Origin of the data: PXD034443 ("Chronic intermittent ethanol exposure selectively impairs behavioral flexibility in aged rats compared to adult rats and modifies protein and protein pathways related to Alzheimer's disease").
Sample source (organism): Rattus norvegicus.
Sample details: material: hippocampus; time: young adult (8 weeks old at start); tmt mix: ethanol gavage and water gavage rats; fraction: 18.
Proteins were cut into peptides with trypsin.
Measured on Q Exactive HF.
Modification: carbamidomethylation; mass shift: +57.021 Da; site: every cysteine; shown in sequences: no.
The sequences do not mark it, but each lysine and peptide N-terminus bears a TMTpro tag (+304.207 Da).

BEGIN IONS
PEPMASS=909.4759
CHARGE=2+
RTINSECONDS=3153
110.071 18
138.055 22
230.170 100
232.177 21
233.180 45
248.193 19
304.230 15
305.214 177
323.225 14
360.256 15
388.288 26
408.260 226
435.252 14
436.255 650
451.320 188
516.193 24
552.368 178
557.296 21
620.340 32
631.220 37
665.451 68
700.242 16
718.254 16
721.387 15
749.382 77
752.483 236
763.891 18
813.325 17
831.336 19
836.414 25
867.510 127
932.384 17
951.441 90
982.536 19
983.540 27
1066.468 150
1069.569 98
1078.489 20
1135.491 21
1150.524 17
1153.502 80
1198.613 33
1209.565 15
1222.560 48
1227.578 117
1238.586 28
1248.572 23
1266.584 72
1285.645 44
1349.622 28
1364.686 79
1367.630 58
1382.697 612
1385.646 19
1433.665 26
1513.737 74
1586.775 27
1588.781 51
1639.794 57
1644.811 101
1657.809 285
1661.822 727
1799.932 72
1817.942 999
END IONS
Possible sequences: {"MPSESDDSLTK": "almost certain"}
Calculated mass: 1816.9374 Da
Share of listed intensity explained: 68%
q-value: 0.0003
From protein: Ral GTPase-activating protein subunit alpha-1 (Ralgapa1, O55007)
Species: Rattus norvegicus
Precursor neutral mass: 1816.937 Da
Order not fixed by the main ion series: none
Peak annotations: 305.214 whole tag, 408.260 a1, 436.255 b1, 451.320 y1, 516.193 internal PSESD, 552.368 y2, 620.340 b3, 631.220 internal PSESDD, 665.451 y3, 721.387 a4, 749.382 b4, 752.483 y4, 836.414 b5, 867.510 y5, 951.441 b6, 982.536 y6, 1066.468 b7, 1069.569 y7, 1135.491 b8-H2O, 1153.502 b8, 1198.613 y8, 1238.586 a9, 1248.572 b9-H2O, 1266.584 b9, 1285.645 y9, 1349.622 b10-H2O, 1364.686 y10-H2O, 1367.630 b10, 1382.697 y10, 1817.942 precursor